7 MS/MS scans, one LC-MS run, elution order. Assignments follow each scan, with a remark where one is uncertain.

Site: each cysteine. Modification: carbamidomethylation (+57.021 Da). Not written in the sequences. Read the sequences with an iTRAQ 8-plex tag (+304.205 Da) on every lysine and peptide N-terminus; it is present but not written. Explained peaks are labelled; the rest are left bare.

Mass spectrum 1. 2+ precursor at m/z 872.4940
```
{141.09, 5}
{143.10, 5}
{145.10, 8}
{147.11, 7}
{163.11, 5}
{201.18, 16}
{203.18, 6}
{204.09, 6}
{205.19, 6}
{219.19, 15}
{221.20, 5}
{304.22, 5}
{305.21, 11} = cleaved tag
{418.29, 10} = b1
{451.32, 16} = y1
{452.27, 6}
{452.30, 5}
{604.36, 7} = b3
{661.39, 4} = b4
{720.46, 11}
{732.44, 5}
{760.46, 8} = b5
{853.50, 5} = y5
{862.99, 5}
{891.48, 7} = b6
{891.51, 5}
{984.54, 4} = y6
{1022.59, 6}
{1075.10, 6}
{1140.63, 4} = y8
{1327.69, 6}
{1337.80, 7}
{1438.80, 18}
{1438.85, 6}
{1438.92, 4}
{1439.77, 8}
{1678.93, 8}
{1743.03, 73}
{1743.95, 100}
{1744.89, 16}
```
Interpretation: LGEGVMPASFK
Certainty: 90%
Mass error: -6.6 ppm
Measured neutral mass: 1742.973 Da

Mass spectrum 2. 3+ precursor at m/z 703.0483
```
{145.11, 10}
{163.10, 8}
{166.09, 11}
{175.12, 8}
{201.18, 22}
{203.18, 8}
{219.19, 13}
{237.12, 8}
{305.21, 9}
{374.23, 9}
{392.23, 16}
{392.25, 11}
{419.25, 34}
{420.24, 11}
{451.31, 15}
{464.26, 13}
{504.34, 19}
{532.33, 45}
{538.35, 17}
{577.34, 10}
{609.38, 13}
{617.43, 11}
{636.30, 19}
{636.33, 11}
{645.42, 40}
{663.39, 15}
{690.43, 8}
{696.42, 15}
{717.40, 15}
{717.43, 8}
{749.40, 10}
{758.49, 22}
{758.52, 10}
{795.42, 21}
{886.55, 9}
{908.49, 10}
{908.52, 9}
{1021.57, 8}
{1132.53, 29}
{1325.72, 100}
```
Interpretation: unknown
Measured neutral mass: 2106.123 Da

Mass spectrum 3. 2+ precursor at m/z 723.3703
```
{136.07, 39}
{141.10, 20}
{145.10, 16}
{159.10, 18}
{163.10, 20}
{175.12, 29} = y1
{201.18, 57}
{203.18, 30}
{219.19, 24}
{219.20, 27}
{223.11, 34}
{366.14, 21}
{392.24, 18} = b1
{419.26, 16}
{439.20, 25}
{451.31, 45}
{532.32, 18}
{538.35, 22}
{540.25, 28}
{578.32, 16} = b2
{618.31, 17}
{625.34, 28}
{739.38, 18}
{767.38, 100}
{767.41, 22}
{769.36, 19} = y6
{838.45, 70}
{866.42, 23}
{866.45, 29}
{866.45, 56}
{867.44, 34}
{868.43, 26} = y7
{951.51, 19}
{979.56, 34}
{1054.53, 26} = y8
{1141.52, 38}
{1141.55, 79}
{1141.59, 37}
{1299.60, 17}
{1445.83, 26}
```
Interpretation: SWVQSMFTR
Certainty: 60%
Runners-up: something unlisted 40%
Measured neutral mass: 1444.726 Da

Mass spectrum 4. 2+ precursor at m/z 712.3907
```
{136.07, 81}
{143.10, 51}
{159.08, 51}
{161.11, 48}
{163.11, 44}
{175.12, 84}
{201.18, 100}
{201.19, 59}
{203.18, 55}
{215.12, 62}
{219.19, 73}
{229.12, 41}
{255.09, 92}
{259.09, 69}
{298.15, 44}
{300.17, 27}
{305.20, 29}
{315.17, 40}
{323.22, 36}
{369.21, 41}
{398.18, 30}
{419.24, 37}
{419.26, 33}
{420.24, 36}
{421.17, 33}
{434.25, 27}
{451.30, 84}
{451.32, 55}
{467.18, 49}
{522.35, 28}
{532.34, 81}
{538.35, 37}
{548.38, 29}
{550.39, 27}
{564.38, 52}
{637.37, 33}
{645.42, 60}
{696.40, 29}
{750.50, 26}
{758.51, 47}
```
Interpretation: no confident match
Measured neutral mass: 1422.767 Da

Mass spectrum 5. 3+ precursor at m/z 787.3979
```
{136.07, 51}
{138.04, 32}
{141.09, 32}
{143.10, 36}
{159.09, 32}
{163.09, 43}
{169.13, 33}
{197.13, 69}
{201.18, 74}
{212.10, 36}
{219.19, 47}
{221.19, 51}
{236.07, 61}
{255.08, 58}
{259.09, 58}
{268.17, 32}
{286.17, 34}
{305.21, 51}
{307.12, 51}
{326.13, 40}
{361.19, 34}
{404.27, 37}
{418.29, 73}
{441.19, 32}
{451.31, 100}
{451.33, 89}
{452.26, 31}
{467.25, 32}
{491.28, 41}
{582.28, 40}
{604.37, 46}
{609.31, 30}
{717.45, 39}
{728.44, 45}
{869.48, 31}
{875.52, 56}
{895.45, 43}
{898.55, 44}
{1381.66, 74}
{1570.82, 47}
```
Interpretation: no confident match
Measured neutral mass: 2359.172 Da

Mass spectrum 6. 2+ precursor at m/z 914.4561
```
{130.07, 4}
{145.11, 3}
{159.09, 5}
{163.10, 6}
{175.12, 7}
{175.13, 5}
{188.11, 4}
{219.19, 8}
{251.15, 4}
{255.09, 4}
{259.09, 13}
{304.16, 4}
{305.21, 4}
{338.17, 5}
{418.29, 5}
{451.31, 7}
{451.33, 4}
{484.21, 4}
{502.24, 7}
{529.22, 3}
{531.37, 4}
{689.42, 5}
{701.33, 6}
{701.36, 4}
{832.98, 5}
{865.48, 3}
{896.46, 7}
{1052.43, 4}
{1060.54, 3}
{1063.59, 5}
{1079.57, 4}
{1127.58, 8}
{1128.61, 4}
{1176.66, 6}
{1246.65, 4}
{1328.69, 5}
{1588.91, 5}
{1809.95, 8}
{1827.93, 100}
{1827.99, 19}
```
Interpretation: none found
Measured neutral mass: 1826.898 Da

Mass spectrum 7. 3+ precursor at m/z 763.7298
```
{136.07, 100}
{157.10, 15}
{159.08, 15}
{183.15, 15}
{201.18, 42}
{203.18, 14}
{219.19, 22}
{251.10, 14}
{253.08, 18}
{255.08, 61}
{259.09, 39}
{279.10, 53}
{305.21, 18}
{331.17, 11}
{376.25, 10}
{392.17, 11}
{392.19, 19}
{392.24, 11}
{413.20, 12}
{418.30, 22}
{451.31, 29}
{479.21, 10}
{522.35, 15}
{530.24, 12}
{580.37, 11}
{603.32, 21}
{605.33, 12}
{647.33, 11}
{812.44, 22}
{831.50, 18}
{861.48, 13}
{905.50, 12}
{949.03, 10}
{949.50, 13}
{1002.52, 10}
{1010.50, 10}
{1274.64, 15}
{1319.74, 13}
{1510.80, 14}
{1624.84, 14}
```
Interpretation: unassigned
Measured neutral mass: 2288.168 Da

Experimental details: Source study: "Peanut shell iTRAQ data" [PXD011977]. Sample source (organism): Arachis hypogaea. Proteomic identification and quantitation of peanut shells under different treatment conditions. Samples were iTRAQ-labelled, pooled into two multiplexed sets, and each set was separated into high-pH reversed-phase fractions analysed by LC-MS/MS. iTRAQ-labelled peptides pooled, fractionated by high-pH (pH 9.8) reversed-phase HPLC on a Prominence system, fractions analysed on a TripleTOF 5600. Recorded for this sample: run type: fraction series; material: shell; extract: high-pH reversed-phase peptide fraction; itraq channels: mixed treatment conditions. The sample was digested using trypsin. Data acquired on TripleTOF 5600.